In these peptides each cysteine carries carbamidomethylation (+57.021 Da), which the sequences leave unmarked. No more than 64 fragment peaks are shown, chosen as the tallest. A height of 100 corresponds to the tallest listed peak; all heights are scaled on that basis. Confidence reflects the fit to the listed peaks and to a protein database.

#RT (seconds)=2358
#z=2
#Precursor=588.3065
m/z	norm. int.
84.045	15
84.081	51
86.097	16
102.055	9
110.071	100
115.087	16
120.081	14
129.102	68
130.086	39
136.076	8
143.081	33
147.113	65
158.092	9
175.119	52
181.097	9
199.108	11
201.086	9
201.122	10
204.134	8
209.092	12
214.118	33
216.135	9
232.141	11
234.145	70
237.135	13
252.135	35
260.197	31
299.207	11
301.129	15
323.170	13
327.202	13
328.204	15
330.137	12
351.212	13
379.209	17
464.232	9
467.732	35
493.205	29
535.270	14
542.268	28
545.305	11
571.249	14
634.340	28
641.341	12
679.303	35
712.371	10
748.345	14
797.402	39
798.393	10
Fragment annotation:
y1 147.113
y2 234.145
y4 464.232
y5 535.270
y6 634.340
y7 797.402
y8++ 467.732
b2 143.081
b4 379.209
b5 542.268
b6 641.341
b7 712.371
y1-H2O 129.102
y1-NH3 130.086
y2-H2O 216.135
a2 115.087
a4 351.212
int VH 237.135
int HY 301.129
imm. E-H2O 84.045
imm. K-NH3 84.081
imm. E 102.055
imm. H 110.071
imm. Y 136.076
Candidates, best first:
- AAVHYVATESK, secure
Mods: none
Elemental formula: C52H82N14O17
Theoretical neutral mass: 1174.5982 Da
Error: +0.2 ppm
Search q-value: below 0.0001
Observed mass: 1174.598 Da
Order not fixed by the main ion series: T8-E9

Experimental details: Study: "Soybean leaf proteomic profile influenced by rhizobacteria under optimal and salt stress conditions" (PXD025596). Taxonomy: Glycine max. Recorded for this sample: material: leaf; setting: growth chamber, vermiculite; time: 28 days after planting. Protease used: trypsin. Acquired on Q Exactive HF.